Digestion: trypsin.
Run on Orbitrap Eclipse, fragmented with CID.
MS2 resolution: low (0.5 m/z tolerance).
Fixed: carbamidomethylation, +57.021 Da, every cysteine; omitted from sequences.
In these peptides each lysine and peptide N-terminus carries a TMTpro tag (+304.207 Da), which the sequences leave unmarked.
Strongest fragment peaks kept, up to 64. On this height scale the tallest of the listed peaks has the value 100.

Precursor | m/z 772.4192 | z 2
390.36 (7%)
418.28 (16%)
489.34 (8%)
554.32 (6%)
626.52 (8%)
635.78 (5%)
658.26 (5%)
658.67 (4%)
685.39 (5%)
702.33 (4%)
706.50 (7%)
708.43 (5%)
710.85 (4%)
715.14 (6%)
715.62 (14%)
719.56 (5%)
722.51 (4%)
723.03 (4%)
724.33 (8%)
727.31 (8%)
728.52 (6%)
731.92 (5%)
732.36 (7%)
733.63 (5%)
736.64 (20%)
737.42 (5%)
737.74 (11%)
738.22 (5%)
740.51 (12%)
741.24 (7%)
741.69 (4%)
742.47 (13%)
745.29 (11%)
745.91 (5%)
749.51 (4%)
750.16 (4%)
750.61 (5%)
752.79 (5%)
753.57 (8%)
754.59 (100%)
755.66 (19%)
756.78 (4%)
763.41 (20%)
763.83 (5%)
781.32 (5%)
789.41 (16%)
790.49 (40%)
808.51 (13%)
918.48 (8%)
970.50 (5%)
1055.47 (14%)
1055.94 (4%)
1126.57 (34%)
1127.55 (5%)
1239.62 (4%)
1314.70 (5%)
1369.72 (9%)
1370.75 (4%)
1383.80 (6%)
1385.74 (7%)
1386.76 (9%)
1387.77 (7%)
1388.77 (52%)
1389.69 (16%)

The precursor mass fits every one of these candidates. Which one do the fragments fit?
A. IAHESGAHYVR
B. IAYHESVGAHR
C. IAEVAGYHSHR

A, sequence IAHESGAHYVR. Matched b and y ions: 14 for A, 10 for B and 7 for C.

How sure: 0.99
Ions assigned:
390.36 a1
418.28 b1
489.34 b2
626.52 b3
702.33 y6
727.31 a4
763.41 p-H2O²⁺
789.41 y7
918.48 y8
970.50 b7
1055.47 y9
1126.57 y10
1127.55 y10 13C
1369.72 b10
1370.75 b10 13C